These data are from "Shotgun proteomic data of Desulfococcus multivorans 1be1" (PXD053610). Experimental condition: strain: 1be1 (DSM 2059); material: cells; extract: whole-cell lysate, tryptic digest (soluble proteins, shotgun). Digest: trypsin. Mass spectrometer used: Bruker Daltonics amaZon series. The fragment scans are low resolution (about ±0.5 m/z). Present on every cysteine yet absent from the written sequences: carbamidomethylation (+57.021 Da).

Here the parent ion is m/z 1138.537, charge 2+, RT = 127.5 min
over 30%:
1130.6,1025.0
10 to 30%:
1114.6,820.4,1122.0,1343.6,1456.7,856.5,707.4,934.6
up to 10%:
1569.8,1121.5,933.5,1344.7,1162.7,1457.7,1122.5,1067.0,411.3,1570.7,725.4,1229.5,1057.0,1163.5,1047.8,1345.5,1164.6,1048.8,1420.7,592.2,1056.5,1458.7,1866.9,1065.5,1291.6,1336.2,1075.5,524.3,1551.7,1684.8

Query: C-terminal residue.
Lysine, K.

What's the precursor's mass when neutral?
2275.059 Da, found by subtracting 1.00728 from the m/z and multiplying the difference by 2.

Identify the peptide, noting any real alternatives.
* LNHLNDILNDEEMSNLYTK (99%)

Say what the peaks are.
1025.0 is y17++, 1114.6 is y9+, 820.4 is b7+, 1343.6 is y11+, 1456.7 is y12+, 856.5 is y7+, 707.4 is b6+, 1569.8 is y13+, 933.5 is b8+, 1344.7 is y11+ isotope, 1162.7 is b10+, 1457.7 is y12+ isotope, 411.3 is y3+, 1570.7 is y13+ isotope, 725.4 is y6+, 1229.5 is y10+, 1163.5 is b10+ isotope, 1047.8 is b9+, 1420.7 is b12+, 592.2 is b5+, 1065.5 is b18++, 1291.6 is b11+, 524.3 is y4+, 1551.7 is b13+, 1684.8 is y14+

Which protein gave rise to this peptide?
Small ribosomal subunit protein uS2 (rpsB, S7TWG9), residues 114 to 132.

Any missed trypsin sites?
There are none.